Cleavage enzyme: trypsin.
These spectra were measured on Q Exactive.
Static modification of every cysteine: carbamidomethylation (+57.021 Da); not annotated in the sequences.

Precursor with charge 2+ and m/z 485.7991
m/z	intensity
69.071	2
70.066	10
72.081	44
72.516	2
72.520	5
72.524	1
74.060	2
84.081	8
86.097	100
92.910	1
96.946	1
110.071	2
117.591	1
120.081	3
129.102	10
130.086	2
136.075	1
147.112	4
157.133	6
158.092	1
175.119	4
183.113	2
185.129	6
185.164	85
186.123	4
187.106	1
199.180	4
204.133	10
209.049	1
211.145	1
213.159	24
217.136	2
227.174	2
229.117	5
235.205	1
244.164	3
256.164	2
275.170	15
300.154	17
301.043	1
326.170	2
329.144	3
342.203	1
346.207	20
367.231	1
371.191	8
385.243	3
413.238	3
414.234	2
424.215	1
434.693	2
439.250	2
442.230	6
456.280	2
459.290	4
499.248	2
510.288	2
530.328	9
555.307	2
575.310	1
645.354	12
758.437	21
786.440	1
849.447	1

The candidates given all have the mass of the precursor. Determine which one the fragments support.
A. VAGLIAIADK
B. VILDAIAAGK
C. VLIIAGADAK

B (VILDAIAAGK).

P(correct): 99%
Annotation: y1 147.112, y2 204.133, y3 275.170, y4 346.207, y5 459.290, y6 530.328, y7 645.354, y8 758.437, b2 213.159, y1-H2O 129.102, y1-NH3 130.086, y2-H2O 186.123, y2-NH3 187.106, a2 185.164, internal AI-CO 157.133, internal AI 185.129, internal IL-CO 199.180, internal IL 227.174, internal LD 229.117, internal AIA 256.164, internal LDA 300.154, internal ILD 342.203, internal DAIA 371.191, internal ILDA 413.238, immonium V 72.081, immonium K-NH3 84.081, immonium L/I 86.097